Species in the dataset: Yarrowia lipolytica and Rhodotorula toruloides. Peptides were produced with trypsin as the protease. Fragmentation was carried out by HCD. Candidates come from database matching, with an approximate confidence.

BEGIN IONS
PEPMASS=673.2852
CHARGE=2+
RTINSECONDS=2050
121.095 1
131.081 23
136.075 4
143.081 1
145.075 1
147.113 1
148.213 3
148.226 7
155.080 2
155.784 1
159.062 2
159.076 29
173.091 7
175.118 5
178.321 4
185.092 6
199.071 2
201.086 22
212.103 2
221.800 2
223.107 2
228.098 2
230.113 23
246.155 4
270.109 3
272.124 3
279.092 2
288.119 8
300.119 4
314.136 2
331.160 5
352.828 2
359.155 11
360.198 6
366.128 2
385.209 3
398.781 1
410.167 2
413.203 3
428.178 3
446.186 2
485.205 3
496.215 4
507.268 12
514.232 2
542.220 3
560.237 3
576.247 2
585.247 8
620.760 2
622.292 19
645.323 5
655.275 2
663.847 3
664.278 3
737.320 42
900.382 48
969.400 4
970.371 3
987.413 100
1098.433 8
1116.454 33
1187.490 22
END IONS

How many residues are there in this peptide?
12 residues.

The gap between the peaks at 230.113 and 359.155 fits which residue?
The match is glutamate (E): gap 129.042, residue mass 129.043.

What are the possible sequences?
SAAESYDDFNAR
Posterior probability: 99%
Competing matches: none

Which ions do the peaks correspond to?
987.413 (y8), 900.382 (y7), 737.320 (y6), 1116.454 (y9), 159.076 (b2), 230.113 (b3), 131.081 (a2), 201.086 (int(AE)), 1187.490 (y10), 622.292 (y5), 507.268 (y4), 359.155 (b4), 288.119 (int(AES)), 585.247 (y10-18^2), 173.091 (int(AE-28)), 360.198 (y3), 175.118 (y1), 331.160 (a4), 246.155 (y2), 969.400 (y8-18), 136.075 (imm Y), 664.278 (parent-18^2), 428.178 (b5-18), 485.205 (y8-18^2), 272.124 (int(AAE)), 270.109 (int(AES-18)), 446.186 (b5), 620.760 (y11-18^2), 212.103 (b3-18), 366.128 (int(SYD)), 143.081 (int(AA))